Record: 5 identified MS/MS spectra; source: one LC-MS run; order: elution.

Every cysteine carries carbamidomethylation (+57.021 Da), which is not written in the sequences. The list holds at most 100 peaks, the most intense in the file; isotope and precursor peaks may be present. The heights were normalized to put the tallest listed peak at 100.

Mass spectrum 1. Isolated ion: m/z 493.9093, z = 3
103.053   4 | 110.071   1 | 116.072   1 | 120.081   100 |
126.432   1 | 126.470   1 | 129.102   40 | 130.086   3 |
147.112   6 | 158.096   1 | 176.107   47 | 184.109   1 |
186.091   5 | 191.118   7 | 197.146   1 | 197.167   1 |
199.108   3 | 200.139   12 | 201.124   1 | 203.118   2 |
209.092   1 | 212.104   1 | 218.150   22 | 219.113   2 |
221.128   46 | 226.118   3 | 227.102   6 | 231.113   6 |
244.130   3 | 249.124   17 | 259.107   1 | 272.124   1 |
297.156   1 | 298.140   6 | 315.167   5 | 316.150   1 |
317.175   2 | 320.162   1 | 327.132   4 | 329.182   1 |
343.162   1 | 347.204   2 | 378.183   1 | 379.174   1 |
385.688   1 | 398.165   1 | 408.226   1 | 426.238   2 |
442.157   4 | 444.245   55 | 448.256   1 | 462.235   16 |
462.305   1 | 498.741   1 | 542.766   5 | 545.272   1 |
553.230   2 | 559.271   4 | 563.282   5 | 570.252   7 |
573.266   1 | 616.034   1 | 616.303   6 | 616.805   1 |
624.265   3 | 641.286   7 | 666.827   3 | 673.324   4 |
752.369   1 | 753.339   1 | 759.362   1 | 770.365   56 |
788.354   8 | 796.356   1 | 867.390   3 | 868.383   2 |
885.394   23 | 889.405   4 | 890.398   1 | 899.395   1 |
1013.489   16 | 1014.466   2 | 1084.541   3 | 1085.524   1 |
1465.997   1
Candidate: FTFAKDPNDPEAK, probability 99%
Mods: none; Chemical formula: C67H98N16O22; Theoretical neutral mass: 1478.7042 Da; Precursor error: +1.3 ppm; Share of listed intensity explained: 79%; Precursor neutral mass: 1478.706 Da
Assignments:
120.081,immonium F
129.102,y1-H2O
130.086,y1-NH3
147.112,y1
184.109,int(PN-CO)
191.118,int(FA-CO)
199.108,int(PE-CO)
200.139,y2-H2O
201.124,y2-NH3
209.092,int(PE-H2O)
212.104,int(PN)
218.150,y2
219.113,int(FA)
221.128,a2
227.102,int(PE)
231.113,b2-H2O
244.130,int(KD)
249.124,b2
298.140,int(PEA)
315.167,int(AKD)
320.162,int(TFA)
327.132,int(DPN)
329.182,y3-H2O
378.183,b3-H2O
385.688,y7(2+)
426.238,y4-H2O
442.157,int(DPND)
444.245,y4
448.256,int(TFAK)
462.235,int(FAKD)
542.766,y10(2+)
559.271,y5
616.303,y11(2+)
616.805,y11(2+)+i
624.265,int(PNDPEA)
666.827,y12(2+)
753.339,y7-NH3
770.365,y7
867.390,y8-H2O
885.394,y8
1013.489,y9

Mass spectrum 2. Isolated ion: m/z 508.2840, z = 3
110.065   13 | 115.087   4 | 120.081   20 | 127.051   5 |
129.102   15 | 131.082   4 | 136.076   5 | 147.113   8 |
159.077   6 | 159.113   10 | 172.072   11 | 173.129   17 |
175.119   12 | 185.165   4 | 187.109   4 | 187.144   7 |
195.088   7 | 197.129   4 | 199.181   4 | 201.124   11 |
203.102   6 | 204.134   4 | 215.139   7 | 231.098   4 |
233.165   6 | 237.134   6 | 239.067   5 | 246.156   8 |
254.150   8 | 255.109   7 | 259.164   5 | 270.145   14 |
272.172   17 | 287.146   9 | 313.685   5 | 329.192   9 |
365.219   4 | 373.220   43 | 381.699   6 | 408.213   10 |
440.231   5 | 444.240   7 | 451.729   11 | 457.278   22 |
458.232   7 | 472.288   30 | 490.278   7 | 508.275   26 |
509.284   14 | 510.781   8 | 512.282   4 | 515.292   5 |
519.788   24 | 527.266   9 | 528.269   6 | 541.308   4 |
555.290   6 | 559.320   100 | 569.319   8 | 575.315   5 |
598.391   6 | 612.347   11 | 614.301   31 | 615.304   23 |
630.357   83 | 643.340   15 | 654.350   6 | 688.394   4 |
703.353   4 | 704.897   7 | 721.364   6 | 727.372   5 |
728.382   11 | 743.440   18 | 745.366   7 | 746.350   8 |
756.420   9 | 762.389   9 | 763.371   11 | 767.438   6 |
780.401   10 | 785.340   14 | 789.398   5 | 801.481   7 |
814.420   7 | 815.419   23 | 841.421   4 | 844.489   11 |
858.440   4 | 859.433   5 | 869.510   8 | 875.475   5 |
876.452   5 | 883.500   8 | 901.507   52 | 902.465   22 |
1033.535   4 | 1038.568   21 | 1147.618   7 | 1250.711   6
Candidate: NGTIVHGTIASVTPR, probability 99%
Mods: none; Chemical formula: C65H111N21O21; Theoretical neutral mass: 1521.8263 Da; Precursor error: +2.5 ppm; Share of listed intensity explained: 52%; Precursor neutral mass: 1521.830 Da
Assignments:
131.082,int(GT-CO)
159.077,int(GT)
159.113,int(SV-CO)
172.072,b2
173.129,int(VT-CO)
175.119,y1
187.109,int(SV)
187.144,int(TI-CO)
195.088,int(HG)
197.129,int(TI-H2O)
201.124,int(VT)
215.139,int(TI)
237.134,int(VH)
255.109,b3-H2O
272.172,y2
373.220,y3
381.699,b8-H2O(2+)
472.288,y4
510.781,y10-H2O(2+)
519.788,y10(2+)
541.308,y5-H2O
559.320,y5
569.319,y11(2+)
612.347,y6-H2O
630.357,y6
704.897,y14(2+)
743.440,y7
762.389,b8-H2O
763.371,b8-NH3
780.401,b8
844.489,y8
875.475,b9-H2O
876.452,b9-NH3
883.500,y9-H2O
901.507,y9
1033.535,b11-H2O
1038.568,y10
1250.711,y12
Likely interfering peptide: TKNNPVLIGEPGVGK (3+, m/z 508.29): y1 147.113, y2 204.134, y5 457.278, b4 458.232, b5 555.290, y7 643.340, y8 756.420, b7 767.438, y9 869.510

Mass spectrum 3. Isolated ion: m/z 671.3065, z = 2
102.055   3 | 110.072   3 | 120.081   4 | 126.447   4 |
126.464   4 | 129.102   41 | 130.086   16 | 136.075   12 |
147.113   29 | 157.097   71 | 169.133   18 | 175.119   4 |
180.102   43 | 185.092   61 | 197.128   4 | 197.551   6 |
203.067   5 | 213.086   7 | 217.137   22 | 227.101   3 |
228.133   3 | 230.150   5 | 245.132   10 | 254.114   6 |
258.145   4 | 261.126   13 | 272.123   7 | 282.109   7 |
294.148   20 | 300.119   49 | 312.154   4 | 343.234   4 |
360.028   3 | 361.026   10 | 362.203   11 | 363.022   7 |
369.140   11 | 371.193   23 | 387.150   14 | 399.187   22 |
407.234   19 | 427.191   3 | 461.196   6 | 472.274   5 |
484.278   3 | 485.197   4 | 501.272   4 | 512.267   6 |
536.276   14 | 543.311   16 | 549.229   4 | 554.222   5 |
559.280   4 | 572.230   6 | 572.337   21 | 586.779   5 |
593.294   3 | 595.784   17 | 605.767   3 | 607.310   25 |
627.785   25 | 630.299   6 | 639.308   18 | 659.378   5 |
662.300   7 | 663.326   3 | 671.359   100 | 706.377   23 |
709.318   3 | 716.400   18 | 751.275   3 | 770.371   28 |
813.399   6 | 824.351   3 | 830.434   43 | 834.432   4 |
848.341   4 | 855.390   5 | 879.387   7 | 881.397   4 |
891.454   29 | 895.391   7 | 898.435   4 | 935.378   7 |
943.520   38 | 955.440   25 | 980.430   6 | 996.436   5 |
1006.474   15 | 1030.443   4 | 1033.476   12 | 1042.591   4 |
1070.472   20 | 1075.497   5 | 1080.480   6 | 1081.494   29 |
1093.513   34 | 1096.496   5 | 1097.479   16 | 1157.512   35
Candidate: SPSDGQYAELM(+15.99)K, probability 99%
Mods: oxidation on M11; Chemical formula: C56H88N14O22S; Theoretical neutral mass: 1340.5918 Da; Precursor error: +4.9 ppm; Share of listed intensity explained: 50%; Precursor neutral mass: 1340.598 Da
Assignments:
102.055,immonium E
129.102,y1-H2O
130.086,y1-NH3
136.075,immonium Y
147.113,y1
157.097,a2
185.092,b2
230.150,y2-CH4SO
254.114,b3-H2O
272.123,b3
282.109,int(PSD-H2O)
294.148,y2
300.119,int(PSD)
343.234,y3-CH4SO
369.140,b4-H2O
387.150,b4
407.234,y3
472.274,y4-CH4SO
485.197,int(PSDGQ)
536.276,y4
543.311,y5-CH4SO
554.222,b6-H2O
572.230,b6
595.784,y11-CH4SO(2+)
607.310,y5
627.785,y11(2+)
662.300,p-H2O(2+)
706.377,y6-CH4SO
770.371,y6
834.432,y7-CH4SO
881.397,y7-NH3
891.454,y8-CH4SO
898.435,y7
935.378,b9
1030.443,b10-H2O
1070.472,y9
1093.513,y10-CH4SO
1157.512,y10

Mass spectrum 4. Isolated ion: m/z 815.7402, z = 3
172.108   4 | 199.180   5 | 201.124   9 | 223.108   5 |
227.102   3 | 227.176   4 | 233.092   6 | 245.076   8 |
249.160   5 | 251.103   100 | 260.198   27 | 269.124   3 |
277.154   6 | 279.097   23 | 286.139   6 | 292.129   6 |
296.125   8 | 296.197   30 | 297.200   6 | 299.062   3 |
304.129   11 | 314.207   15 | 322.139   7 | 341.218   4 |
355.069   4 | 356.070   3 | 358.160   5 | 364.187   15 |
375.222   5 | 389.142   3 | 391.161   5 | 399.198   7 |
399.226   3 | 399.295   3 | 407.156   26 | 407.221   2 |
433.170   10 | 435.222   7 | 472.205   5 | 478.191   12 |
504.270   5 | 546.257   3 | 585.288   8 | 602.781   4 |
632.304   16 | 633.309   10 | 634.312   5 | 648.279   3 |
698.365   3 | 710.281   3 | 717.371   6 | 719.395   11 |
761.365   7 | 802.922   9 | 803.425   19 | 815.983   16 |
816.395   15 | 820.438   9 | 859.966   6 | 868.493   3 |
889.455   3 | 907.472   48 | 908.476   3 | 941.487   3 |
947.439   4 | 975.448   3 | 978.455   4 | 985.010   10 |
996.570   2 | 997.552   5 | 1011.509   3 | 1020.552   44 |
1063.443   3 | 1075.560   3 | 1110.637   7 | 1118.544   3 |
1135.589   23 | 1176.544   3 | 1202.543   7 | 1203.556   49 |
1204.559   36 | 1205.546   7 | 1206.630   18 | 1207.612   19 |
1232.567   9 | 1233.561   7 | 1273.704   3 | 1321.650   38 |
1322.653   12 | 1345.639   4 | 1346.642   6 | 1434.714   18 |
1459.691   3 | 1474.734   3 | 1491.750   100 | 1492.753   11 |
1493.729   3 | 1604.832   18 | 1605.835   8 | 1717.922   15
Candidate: DYQASYLLGLDADISTSKEDLK, probability 99%
Mods: none; Chemical formula: C107H169N25O40; Theoretical neutral mass: 2444.1959 Da; Precursor error: +1.2 ppm; Share of listed intensity explained: 62%; Precursor neutral mass: 2444.199 Da
Assignments:
199.180,int(LL-CO)
201.124,int(IS)
227.176,int(LL)
245.076,int(ED)
249.160,int(YL-CO)
251.103,a2
260.198,y2
277.154,int(YL)
279.097,b2
286.139,int(GLD)
292.129,int(YQ)
304.129,int(ASY-H2O)
322.139,int(ASY)
358.160,int(EDL)
364.187,int(SYL)
375.222,y3
389.142,b3-H2O
399.226,int(LGLD)
407.156,b3
435.222,int(ASYL)
478.191,b4
504.270,y4
710.281,b6-H2O
719.395,y6
802.922,y15(2+)
803.425,y7-NH3
820.438,y7
889.455,y8-H2O
907.472,y8
908.476,y8+i
1011.509,y19-NH3(2+)
1020.552,y9
1075.560,y20-NH3(2+)
1118.544,y10-NH3
1135.589,y10
1206.630,y11
1321.650,y12
1322.653,y12+i
1434.714,y13
1474.734,y14-NH3
1491.750,y14
1492.753,y14+i
1604.832,y15
1605.835,y15+i
1717.922,y16

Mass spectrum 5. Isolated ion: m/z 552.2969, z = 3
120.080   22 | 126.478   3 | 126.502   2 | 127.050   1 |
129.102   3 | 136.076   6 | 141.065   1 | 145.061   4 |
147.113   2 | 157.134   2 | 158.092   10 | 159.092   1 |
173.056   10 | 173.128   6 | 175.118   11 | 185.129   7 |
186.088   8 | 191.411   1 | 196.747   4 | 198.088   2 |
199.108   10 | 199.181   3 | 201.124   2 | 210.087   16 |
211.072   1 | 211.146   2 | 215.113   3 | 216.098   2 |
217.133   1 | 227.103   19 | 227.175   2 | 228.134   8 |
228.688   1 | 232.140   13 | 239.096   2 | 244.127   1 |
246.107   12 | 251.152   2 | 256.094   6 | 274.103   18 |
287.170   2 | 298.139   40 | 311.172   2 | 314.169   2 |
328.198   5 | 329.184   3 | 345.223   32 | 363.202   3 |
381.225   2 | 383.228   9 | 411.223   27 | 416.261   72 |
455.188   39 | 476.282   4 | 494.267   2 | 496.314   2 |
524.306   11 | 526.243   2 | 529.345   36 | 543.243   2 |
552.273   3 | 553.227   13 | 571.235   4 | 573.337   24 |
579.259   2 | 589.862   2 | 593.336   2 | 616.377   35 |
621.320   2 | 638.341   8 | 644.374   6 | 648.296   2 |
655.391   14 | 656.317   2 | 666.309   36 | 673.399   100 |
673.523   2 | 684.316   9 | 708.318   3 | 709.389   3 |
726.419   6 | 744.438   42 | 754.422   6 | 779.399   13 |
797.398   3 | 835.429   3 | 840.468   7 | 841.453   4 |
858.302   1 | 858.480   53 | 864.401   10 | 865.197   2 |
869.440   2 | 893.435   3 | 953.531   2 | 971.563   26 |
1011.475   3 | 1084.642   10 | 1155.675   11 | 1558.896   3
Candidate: DGTPEALINAGSLALGR, probability 99%
Mods: none; Chemical formula: C70H119N21O25; Theoretical neutral mass: 1653.8686 Da; Precursor error: +0.2 ppm; Share of listed intensity explained: 76%; Precursor neutral mass: 1653.869 Da
Assignments:
145.061,a2
157.134,int(AL-CO)
158.092,y1-NH3
173.056,b2
173.128,int(SL-CO)
175.118,y1
185.129,int(AL)
186.088,int(NA)
198.088,int(AGS-H2O)
199.108,int(TP)
199.181,int(LI-CO)
201.124,int(SL)
215.113,y2-NH3
216.098,int(AGS)
227.103,int(PE)
227.175,int(LI)
228.134,int(IN)
232.140,y2
246.107,a3
256.094,b3-H2O
274.103,b3
298.139,int(PEA)
314.169,int(EAL)
328.198,y3-NH3
329.184,int(AGSL)
345.223,y3
411.223,int(PEAL)
416.261,y4
524.306,int(PEALI)
529.345,y5
543.243,a6
571.235,b6
616.377,y6
655.391,y7-H2O
666.309,b7-H2O
673.399,y7
684.316,b7
726.419,y8-H2O
744.438,y8
779.399,b8-H2O
797.398,b8
840.468,y9-H2O
841.453,y9-NH3
858.480,y9
893.435,b9-H2O
971.563,y10
1084.642,y11
1155.675,y12

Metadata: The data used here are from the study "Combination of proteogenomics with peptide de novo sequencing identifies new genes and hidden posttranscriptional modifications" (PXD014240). The sample derives from Sordaria macrospora. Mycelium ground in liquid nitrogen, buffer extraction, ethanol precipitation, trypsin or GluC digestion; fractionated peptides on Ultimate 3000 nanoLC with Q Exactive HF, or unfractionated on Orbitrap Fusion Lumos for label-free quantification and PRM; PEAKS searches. Experimental condition: strain: R19027 (wild type); genotype: wild type; genome: PRJNA391581; material: mycelium; time: 7 days; medium: BMM liquid medium; method: trypsin digestion, pH 8. Cleaved with trypsin.